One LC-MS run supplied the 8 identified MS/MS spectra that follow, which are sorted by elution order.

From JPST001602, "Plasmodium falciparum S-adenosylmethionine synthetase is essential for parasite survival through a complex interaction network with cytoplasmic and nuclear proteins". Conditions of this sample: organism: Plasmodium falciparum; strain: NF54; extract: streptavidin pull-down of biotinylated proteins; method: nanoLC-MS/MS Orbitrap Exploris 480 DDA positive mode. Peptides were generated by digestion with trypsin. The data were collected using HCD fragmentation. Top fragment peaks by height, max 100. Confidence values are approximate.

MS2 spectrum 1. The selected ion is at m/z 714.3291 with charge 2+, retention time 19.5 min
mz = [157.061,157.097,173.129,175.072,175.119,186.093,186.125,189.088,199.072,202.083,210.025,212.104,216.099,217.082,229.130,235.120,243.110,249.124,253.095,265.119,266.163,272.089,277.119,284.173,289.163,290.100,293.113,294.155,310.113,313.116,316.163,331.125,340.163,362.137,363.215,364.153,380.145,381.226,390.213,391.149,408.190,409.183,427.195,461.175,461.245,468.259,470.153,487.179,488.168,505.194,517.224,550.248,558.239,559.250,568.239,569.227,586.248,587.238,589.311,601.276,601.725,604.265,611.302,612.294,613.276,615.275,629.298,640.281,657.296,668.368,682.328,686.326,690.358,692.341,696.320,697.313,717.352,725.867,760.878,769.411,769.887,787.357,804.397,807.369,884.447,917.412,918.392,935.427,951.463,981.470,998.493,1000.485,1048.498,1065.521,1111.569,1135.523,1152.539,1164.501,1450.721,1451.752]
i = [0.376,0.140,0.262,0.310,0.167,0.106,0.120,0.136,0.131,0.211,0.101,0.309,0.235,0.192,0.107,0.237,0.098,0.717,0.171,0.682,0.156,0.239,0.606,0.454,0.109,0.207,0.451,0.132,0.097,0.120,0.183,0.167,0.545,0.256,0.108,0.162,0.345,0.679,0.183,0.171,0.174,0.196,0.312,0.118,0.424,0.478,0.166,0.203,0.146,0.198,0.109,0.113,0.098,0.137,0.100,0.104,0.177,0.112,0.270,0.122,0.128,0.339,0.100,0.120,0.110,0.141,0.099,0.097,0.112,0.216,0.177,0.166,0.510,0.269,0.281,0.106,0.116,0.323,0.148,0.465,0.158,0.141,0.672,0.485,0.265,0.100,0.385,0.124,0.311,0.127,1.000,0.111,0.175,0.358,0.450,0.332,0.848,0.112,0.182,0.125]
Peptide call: YESLQDGNIC(+57.02)TK, 0.99
Calculated mass: 1426.6398 Da
Explained intensity: 17%
Precursor neutral mass: 1426.644 Da
Residues whose order the peaks leave open: Y1-E2, G7-I9, C10-K12
Fragment annotation:
408.19  y3
692.34  y6
807.37  y7
935.43  y8
1048.50  y9
1135.52  y10
293.11  b2
380.15  b3
917.41  y8-H2O
918.39  y8-NH3
362.14  b3-H2O
604.27  b5-NH3
265.12  a2
Further peaks fit a co-eluting peptide: SSDTNVSPNQINDTTVSPHK (3+), giving b2 175.07, y2 284.17, b3 290.10, y3 381.23, b4 391.15, y4 468.26, y6 668.37, y8 884.45, y9 998.49, y10 1111.57, y13 1450.72

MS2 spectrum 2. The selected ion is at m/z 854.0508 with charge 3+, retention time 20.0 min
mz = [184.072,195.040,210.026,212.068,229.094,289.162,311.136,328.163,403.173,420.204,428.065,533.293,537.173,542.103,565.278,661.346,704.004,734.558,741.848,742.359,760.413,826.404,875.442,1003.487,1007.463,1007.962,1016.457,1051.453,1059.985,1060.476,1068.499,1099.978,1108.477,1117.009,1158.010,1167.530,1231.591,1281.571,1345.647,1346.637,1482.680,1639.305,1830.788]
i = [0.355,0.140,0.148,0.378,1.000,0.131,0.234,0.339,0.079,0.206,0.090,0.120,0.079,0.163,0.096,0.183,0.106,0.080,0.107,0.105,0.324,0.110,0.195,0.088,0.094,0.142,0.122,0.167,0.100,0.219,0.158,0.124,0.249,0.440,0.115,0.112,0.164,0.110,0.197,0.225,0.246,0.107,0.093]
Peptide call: NNVNSSNSNFHNNNQDVQIMNR, 0.99
Calculated mass: 2559.1269 Da
Explained intensity: 67%
Precursor neutral mass: 2559.131 Da
Residues whose order the peaks leave open: S6-F10, N21-R22
Fragment annotation:
289.16  y2
420.20  y3
533.29  y4
661.35  y5
760.41  y6
875.44  y7
1003.49  y8
1231.59  y10
1345.65  y11
1482.68  y12
741.85  y12++
1016.46  y17++
1059.99  y18++
1117.01  y19++
229.09  b2
328.16  b3
403.17  y3-NH3
1007.46  y17-H2O++
1051.45  y18-NH3++
1108.48  y19-NH3++
1158.01  y20-NH3++
212.07  b2-NH3
311.14  b3-NH3
1007.96  y17-H2O++ 13C

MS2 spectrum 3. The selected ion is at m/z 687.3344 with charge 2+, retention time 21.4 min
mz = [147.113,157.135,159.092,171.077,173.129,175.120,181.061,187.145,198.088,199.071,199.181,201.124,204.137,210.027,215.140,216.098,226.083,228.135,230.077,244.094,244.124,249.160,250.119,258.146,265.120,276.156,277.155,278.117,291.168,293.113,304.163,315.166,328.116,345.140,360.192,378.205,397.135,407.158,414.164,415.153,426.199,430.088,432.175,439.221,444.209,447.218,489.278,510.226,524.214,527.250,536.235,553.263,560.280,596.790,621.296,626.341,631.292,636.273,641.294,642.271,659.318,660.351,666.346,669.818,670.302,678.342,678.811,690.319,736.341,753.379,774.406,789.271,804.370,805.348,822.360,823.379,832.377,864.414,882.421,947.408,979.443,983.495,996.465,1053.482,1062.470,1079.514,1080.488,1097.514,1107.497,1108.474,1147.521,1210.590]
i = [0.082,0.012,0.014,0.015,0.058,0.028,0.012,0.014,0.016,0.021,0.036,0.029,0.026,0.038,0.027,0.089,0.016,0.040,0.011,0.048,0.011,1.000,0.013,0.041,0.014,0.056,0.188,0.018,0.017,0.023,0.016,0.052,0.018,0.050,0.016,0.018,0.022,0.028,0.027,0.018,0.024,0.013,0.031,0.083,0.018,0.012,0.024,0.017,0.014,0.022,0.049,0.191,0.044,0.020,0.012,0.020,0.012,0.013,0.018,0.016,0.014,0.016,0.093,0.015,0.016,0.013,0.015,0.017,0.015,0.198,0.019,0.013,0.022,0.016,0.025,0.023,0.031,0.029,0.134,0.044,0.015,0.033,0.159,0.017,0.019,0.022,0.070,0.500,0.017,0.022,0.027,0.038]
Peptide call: YITNESINYEK, 0.99
Calculated mass: 1372.6511 Da
Explained intensity: 74%
Precursor neutral mass: 1372.654 Da
Residues whose order the peaks leave open: none
Fragment annotation:
147.11  y1
276.16  y2
439.22  y3
553.26  y4
666.35  y5
753.38  y6
882.42  y7
996.47  y8
1097.51  y9
1210.59  y10
277.16  b2
378.21  b3
258.15  y2-H2O
536.24  y4-NH3
864.41  y7-H2O
979.44  y8-NH3
360.19  b3-H2O
249.16  a2
173.13  int. SI-CO
187.15  int. IT-CO
198.09  int. TN-H2O
201.12  int. SI
215.14  int. IT
216.10  int. TN
226.08  int. NE-H2O
228.14  int. IN
244.09  int. NE
265.12  int. YE-CO
293.11  int. YE
315.17  int. SIN
345.14  int. TNE
407.16  int. NYE
432.18  int. TNES
444.21  int. NESI

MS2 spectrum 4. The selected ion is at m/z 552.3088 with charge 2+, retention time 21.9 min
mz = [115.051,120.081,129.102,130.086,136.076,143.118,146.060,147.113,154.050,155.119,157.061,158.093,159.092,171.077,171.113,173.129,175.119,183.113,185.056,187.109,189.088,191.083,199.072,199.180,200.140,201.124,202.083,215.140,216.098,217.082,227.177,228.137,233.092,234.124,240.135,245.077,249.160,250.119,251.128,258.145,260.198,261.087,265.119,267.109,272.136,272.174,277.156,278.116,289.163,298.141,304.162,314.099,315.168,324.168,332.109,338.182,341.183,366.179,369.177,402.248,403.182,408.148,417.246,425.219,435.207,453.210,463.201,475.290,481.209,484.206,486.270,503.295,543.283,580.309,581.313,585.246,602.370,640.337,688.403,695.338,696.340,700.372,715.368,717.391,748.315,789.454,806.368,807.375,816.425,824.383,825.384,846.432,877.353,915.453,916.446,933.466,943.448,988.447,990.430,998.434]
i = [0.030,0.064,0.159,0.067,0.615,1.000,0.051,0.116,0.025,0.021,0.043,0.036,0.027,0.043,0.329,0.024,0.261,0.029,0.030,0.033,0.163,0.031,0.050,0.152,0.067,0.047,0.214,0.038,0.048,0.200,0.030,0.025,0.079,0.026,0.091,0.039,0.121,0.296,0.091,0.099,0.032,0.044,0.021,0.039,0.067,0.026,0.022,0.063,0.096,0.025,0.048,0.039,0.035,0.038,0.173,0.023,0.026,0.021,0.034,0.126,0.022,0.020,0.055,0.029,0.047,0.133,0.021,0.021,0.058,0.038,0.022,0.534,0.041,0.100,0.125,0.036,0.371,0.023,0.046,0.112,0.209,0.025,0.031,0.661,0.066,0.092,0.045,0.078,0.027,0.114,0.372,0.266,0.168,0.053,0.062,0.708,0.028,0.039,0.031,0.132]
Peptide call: SNITNVTNIK, 0.90
Calculated mass: 1102.5982 Da
Explained intensity: 8%
Precursor neutral mass: 1102.603 Da
Residues whose order the peaks leave open: S1-N2, N5-V6, T7-N8
Fragment annotation:
147.11  y1
260.20  y2
475.29  y4
688.40  y6
789.45  y7
202.08  b2
315.17  b3
129.10  y1-H2O
130.09  y1-NH3
185.06  b2-NH3
298.14  b3-NH3
Further peaks fit a co-eluting peptide: NYEDYIER (2+), giving y1 175.12, b2 278.12, y2 304.16, y3 417.25, y4 580.31, y5 695.34, y6 824.38

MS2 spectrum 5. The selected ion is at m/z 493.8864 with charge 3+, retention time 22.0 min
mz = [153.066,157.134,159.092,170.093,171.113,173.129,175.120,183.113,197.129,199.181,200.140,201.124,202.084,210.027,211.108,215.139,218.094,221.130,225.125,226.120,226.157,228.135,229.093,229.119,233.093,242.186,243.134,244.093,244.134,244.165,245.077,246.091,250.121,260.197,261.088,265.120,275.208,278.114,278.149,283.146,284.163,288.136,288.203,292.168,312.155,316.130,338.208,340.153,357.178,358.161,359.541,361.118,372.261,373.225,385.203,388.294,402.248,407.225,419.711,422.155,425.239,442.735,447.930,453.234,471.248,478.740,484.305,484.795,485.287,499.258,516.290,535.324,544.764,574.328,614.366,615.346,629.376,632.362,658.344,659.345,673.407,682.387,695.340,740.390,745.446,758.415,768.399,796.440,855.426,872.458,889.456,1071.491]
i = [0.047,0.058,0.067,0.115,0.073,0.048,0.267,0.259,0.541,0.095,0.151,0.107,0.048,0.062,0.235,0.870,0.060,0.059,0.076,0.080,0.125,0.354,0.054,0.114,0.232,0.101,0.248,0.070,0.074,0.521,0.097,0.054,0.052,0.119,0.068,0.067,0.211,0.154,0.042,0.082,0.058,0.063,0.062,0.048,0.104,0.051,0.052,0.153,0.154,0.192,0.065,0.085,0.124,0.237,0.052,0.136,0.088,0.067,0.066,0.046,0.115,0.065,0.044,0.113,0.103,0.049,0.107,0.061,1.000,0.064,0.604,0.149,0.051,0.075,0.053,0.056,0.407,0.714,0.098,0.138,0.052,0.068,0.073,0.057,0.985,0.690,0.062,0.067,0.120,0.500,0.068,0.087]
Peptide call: YNMDC(+57.02)NFYKPK, 0.90
Calculated mass: 1478.6323 Da
Explained intensity: 10%
Precursor neutral mass: 1478.637 Da
Residues whose order the peaks leave open: Y1-N2, P10-K11
Fragment annotation:
244.17  y2
372.26  y3
535.32  y4
682.39  y5
796.44  y6
478.74  y7++
1071.49  y8
278.11  b2
226.16  y2-H2O
261.09  b2-NH3
250.12  a2
Further peaks fit a co-eluting peptide: LNELNNLR (2+), giving y1 175.12, b2 228.14, y2 288.20, b3 357.18, y3 402.25, y4 516.29, y5 629.38, y6 758.42, y7 872.46

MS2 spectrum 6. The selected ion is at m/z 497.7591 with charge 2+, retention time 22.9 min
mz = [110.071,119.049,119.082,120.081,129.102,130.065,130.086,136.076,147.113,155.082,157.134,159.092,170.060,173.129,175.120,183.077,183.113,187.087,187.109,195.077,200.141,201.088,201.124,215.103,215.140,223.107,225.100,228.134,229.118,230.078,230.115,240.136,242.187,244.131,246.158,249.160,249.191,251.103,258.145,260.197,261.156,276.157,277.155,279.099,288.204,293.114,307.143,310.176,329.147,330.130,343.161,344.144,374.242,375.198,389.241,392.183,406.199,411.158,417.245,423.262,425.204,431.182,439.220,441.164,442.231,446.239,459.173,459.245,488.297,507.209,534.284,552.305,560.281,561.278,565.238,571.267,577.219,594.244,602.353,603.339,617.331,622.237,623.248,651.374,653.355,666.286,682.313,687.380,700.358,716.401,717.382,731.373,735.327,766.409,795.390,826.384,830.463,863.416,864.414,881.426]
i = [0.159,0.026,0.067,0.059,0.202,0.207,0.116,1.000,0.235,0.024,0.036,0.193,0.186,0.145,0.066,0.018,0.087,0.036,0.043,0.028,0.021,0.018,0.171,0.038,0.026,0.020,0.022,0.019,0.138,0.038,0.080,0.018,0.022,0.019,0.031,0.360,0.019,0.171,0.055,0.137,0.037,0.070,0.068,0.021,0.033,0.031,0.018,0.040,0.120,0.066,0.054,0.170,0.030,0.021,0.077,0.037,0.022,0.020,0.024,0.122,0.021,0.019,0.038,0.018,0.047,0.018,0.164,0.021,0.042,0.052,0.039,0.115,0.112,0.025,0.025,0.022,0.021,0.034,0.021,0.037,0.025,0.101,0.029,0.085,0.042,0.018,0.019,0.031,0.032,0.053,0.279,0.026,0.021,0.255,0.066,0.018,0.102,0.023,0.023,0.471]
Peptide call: IDDVEYIK, 0.99
Calculated mass: 993.5019 Da
Explained intensity: 46%
Precursor neutral mass: 993.504 Da
Residues whose order the peaks leave open: none
Fragment annotation:
147.11  y1
260.20  y2
423.26  y3
552.31  y4
651.37  y5
766.41  y6
881.43  y7
229.12  b2
344.14  b3
735.33  b6
129.10  y1-H2O
130.09  y1-NH3
242.19  y2-H2O
863.42  y7-H2O
864.41  y7-NH3
425.20  b4-H2O
201.12  a2
330.13  int. DDV
392.18  int. VEY
406.20  int. EYI
459.17  int. DDVE
507.21  int. DVEY
136.08  imm. Y
Further peaks fit a co-eluting peptide: YLNDVIEK (2+), giving y2 276.16, b2 277.16, y3 389.24, y5 603.34, y6 717.38, y7 830.46

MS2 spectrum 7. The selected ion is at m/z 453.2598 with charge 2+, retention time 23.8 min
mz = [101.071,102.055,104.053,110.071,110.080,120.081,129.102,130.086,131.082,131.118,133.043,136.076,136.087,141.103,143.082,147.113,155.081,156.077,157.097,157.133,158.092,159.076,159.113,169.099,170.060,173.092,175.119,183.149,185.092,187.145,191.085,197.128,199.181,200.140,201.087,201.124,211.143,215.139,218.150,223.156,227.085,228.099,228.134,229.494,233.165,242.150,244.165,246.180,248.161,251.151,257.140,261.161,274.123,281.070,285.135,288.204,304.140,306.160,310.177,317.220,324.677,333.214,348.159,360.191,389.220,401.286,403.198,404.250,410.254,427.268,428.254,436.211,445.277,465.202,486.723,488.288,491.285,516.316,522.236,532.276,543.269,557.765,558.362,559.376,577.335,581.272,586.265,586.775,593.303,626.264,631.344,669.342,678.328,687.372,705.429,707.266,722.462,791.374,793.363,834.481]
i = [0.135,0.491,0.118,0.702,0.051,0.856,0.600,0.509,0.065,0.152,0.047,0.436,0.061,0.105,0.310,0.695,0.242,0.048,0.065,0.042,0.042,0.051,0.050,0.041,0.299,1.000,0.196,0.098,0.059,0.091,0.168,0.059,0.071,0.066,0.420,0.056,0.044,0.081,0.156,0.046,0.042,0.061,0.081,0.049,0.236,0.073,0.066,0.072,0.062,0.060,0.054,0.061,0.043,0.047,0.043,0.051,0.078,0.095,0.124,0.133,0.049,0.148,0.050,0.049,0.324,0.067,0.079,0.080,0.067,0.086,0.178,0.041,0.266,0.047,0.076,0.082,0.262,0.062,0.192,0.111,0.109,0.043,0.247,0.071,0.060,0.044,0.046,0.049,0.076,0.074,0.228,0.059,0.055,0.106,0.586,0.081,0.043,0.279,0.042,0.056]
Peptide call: AEFIQVAK, 0.99
Calculated mass: 904.5018 Da
Explained intensity: 47%
Precursor neutral mass: 904.505 Da
Residues whose order the peaks leave open: none
Fragment annotation:
147.11  y1
218.15  y2
317.22  y3
445.28  y4
558.36  y5
705.43  y6
834.48  y7
201.09  b2
348.16  b3
129.10  y1-H2O
130.09  y1-NH3
200.14  y2-H2O
201.12  y2-NH3
427.27  y4-H2O
428.25  y4-NH3
173.09  a2
389.22  int. FIQ
488.29  int. FIQV
101.07  imm. Q
102.06  imm. E
120.08  imm. F

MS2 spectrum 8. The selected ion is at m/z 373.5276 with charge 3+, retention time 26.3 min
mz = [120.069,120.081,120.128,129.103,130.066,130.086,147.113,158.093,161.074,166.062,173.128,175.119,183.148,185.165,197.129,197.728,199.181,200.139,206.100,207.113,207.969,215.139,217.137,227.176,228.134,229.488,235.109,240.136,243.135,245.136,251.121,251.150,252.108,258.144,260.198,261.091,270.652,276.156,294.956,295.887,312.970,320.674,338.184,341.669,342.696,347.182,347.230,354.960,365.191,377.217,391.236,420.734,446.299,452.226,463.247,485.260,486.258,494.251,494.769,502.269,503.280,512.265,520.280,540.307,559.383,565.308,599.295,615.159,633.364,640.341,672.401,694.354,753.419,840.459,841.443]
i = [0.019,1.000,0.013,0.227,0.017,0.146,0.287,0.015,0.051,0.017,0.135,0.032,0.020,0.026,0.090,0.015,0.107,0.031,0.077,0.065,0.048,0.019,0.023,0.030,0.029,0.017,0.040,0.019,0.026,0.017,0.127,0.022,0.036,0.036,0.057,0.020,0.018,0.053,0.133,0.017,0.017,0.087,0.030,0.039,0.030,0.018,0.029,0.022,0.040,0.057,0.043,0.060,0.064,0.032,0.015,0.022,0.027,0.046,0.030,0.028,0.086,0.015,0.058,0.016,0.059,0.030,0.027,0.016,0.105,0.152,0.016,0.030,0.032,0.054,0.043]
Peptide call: MFSLHNLEK, 0.99
Calculated mass: 1117.5590 Da
Explained intensity: 61%
Precursor neutral mass: 1117.561 Da
Residues whose order the peaks leave open: M1-F2, N6-L7
Fragment annotation:
147.11  y1
276.16  y2
503.28  y4
640.34  y5
320.67  y5++
753.42  y6
377.22  y6++
840.46  y7
420.73  y7++
129.10  y1-H2O
130.09  y1-NH3
258.14  y2-H2O
130.07  y2-NH3++
486.26  y4-NH3
485.26  y8-H2O++
251.12  a2
200.14  int. NL-CO
207.11  int. FS-CO
215.14  int. LE-CO
228.13  int. NL
235.11  int. FS
243.14  int. LE
251.15  int. LH
252.11  int. HN
338.18  int. SLH
365.19  int. LHN
452.23  int. SLHN
120.08  imm. F